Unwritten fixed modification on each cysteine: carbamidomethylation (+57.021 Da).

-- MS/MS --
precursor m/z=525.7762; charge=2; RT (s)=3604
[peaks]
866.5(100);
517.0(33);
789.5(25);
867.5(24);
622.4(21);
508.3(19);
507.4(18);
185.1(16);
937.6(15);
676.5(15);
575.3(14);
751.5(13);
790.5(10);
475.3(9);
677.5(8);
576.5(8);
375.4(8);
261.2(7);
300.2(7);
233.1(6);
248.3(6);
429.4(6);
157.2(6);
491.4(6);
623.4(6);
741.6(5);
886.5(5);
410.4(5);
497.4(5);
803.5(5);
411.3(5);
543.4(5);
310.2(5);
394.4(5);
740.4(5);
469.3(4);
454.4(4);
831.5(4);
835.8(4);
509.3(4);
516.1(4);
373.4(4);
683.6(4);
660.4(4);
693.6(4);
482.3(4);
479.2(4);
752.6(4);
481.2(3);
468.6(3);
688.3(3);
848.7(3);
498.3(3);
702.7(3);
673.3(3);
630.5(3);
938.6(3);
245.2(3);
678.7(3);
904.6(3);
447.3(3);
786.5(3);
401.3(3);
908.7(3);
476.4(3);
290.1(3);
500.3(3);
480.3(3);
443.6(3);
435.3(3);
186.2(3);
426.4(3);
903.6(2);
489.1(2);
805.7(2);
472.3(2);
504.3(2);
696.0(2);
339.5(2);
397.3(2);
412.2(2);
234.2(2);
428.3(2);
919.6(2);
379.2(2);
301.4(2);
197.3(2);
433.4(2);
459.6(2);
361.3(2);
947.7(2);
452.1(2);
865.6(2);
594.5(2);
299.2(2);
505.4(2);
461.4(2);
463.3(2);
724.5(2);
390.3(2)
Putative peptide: LADEFNITK
Match confidence: confident, 99%
Runners-up: nothing close
Calculated monoisotopic mass: 1049.5393 Da | Precursor error: -1.4 ppm | Intensity explained: 45% | Bond coverage: 8 of 8 | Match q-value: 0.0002 | Protein match: Outer membrane lipoprotein carrier protein LolA (lolA, Q1DC93) | Precursor neutral mass: 1049.538 Da | Order not fixed by the main ion series: none
Assignments: a(2) at 157.2 | b(2) at 185.1 | y(2) at 248.3 | b(3) at 300.2 | y(3) at 361.3 | b(4) at 429.4 | y(4) at 475.3 | y(4) isotope at 476.4 | precursor-H2O++ at 517.0 | y(5) at 622.4 | y(5) isotope at 623.4 | y(6) at 751.5 | y(6) isotope at 752.6 | b(7)-NH3 at 786.5 | b(7) at 803.5 | y(7) at 866.5 | y(7) isotope at 867.5 | b(8)-H2O at 886.5 | b(8) at 904.6 | y(8) at 937.6 | y(8) isotope at 938.6

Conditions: Taxon: Myxococcus xanthus DK 1622. Experimental condition: strain: DK1622; material: colony cells from interaction zone; medium: CTT agar (1.5%); pairing: wild type with wild type (non-boundary); genotype: wild type. Protein cleavage by trypsin. Setup: LTQ Orbitrap Velos, CID. Low-resolution MS/MS; allow 0.5 m/z on fragment masses.